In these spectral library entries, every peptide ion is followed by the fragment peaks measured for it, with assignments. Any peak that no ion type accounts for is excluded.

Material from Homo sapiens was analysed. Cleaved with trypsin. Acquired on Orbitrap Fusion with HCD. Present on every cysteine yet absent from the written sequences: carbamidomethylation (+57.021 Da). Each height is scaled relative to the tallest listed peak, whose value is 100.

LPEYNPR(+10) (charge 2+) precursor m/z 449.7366
mz 136.076 intens 21 Imm-Y, mz 183.148 intens 7 a2, mz 185.127 intens 16 y1, mz 282.179 intens 15 y2, mz 393.194 intens 71 y6^2, mz 396.222 intens 11 y3, mz 559.286 intens 91 y4, mz 670.322 intens 12 y5-18, mz 688.327 intens 100 y5, mz 785.381 intens 57 y6
Confidence in the match: confident, 99%

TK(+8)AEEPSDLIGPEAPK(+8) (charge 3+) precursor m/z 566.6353
mz 137.116 intens 19 y1-18, mz 155.126 intens 5 y1, mz 199.180 intens 32 internal LI-28, mz 201.085 intens 4 internal AE, mz 227.175 intens 18 internal LI, mz 234.168 intens 9 y2-18, mz 252.179 intens 35 y2, mz 298.140 intens 6 internal PEA, mz 300.118 intens 10 internal PSD, mz 303.668 intens 6 y6^2
mz 323.215 intens 13 y3, mz 355.160 intens 11 internal GPEA, mz 413.202 intens 7 internal PSDL, mz 438.238 intens 8 b4, mz 549.317 intens 25 y5, mz 606.334 intens 100 y6, mz 614.811 intens 29 b12-18^2, mz 719.418 intens 32 y7, mz 866.397 intens 48 b8, mz 979.485 intens 29 b9
mz 1131.567 intens 6 b11-18
Confidence in the match: confident, 99%